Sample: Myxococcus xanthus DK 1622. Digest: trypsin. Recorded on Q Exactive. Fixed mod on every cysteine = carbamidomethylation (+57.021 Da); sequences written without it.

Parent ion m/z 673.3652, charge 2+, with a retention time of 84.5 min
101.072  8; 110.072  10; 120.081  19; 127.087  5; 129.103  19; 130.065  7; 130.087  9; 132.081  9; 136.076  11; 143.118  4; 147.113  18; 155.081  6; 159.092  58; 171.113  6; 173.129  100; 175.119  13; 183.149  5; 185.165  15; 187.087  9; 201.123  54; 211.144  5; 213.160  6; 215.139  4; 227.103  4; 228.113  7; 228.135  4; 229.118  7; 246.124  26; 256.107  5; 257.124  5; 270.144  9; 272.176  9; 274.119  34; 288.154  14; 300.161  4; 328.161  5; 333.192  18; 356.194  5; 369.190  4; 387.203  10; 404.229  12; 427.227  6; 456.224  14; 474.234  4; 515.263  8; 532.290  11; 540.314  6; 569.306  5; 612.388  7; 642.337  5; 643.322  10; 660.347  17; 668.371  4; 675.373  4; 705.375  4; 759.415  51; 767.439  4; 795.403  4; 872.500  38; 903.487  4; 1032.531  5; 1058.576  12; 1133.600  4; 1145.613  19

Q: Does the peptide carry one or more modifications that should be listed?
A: Nope.

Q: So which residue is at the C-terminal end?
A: Lysine [K].

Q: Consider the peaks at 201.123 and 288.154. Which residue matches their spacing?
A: The distance between the peaks is 87.031, which fits the residue mass of serine (S), 87.032.

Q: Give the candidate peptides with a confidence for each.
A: SLSWIVQQAWK
Match probability: 99%

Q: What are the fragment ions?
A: 101.07 [imm. Q], 129.10 [y1-18], 130.09 [y1-17], 147.11 [y1], 159.09 [imm. W], 173.13 [a2], 185.17 [IV-28 internal], 201.12 [b2], 213.16 [IV internal], 228.14 [VQ internal], 246.12 [SW-28 internal], 256.11 [SW-18 internal], 257.12 [QQ internal], 270.14 [b3-18], 274.12 [SW internal], 288.15 [b3], 328.16 [QQA internal], 333.19 [y2], 356.19 [VQQ internal], 387.20 [y3-17], 404.23 [y3], 427.23 [VQQA internal], 456.22 [b4-18], 474.23 [b4], 515.26 [y4-17], 532.29 [y4], 569.31 [b5-18], 643.32 [y5-17], 660.35 [y5], 668.37 [b6-18], 759.42 [y6], 872.50 [y7], 1058.58 [y8], 1145.61 [y9]

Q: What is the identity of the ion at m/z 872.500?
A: Ion y7 is the peak at m/z 872.500: the last 7 residues (IVQQAWK), charge 1+.